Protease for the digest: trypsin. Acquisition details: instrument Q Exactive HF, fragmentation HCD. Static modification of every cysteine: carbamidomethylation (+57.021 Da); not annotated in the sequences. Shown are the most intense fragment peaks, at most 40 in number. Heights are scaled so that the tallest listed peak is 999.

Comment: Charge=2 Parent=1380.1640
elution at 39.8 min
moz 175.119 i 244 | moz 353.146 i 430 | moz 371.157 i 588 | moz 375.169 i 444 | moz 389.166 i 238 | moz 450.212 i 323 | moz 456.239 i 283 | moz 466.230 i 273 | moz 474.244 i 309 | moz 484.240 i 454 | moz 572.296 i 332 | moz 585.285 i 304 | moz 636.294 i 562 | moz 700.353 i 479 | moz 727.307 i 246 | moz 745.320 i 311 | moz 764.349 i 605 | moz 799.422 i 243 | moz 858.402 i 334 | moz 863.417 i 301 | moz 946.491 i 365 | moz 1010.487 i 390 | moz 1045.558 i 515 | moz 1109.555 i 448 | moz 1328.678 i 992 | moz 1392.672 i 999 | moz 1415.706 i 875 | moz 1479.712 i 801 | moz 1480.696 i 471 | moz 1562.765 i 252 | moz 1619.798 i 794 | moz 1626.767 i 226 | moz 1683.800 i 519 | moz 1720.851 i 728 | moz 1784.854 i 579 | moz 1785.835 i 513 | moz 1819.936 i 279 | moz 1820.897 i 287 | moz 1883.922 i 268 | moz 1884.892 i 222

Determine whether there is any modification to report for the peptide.
Affirmative: oxidation on M22.

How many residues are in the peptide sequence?
24 residues in total.

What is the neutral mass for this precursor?
Applying (m/z − 1.00728) × 2 yields 2758.313 Da.

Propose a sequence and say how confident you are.
- ESATITCLVTGFSPADVFVQWM[+15.9949]QR, almost certain, 99%

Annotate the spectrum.
175.12 → y1
450.21 → y3
636.29 → y4
764.35 → y5
863.42 → y6
1010.49 → y7
1109.56 → y8
1392.67 → y11
1479.71 → y12
1626.77 → y13
1683.80 → y14
1784.85 → y15
1883.92 → y16
389.17 → b4
572.30 → y4-CH4SO
700.35 → y5-CH4SO
799.42 → y6-CH4SO
946.49 → y7-CH4SO
1045.56 → y8-CH4SO
1328.68 → y11-CH4SO
1415.71 → y12-CH4SO
1562.77 → y13-CH4SO
1619.80 → y14-CH4SO
1720.85 → y15-CH4SO
371.16 → b4-H2O
484.24 → b5-H2O
585.29 → b6-H2O
745.32 → b7-H2O
858.40 → b8-H2O
375.17 → int(ITC)

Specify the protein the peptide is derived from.
Immunoglobulin heavy constant mu (IGHM, P01871), residues 345 to 368; it is shared, with other genes numbering 1.

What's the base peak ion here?
Ion: y11. m/z: 1392.672. Corresponds to the last 11 residues (PADVFVQWMQR), charge 1+.

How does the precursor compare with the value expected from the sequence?
The theoretical m/z is 1380.1620, which gives an error of +1.4 ppm.